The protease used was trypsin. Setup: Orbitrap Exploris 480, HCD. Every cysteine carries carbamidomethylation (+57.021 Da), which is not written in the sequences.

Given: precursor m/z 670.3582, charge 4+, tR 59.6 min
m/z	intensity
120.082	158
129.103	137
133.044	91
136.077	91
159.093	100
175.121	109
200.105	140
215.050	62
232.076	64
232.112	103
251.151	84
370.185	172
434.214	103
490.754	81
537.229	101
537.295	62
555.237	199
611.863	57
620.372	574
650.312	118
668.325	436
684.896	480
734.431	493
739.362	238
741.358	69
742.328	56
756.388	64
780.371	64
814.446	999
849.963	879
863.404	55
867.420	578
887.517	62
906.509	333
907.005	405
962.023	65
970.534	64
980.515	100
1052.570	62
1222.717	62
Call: HLCGSLAQLACVEPVRLQAWLTR [99%]
Mods: only the fixed ones; Molecular formula: C117H192N36O32S2; Monoisotopic mass: 2677.3945 Da; Intensity explained: 88%; Backbone bonds with an ion: 12 of 22; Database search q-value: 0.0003; Specificity: one end was not made by the enzyme; Residues whose order the peaks leave open: H1-L2, C3-S5, P14-R16, L17-T22
Peaks accounted for: 133.044 imm C(cam) | 159.093 imm W | 175.121 y1+ | 200.105 int(AQ) | 232.076 int(AC) | 251.151 b2+ | 370.185 b7++ | 434.214 b8++ | 490.754 b9++ | 537.229 b5-H2O+ | 555.237 b5+ | 611.863 y10-NH3++ | 620.372 y10++ | 650.312 b6-H2O+ | 668.325 b6+ | 684.896 y11++ | 734.431 y12++ | 739.362 b7+ | 814.446 y13++ | 849.963 y14++ | 867.420 b8+ | 887.517 y7+ | 906.509 y15++ | 907.005 y15++ isotope | 962.023 y16-NH3++ | 970.534 y16++ | 980.515 b9+ | 1222.717 y10-NH3+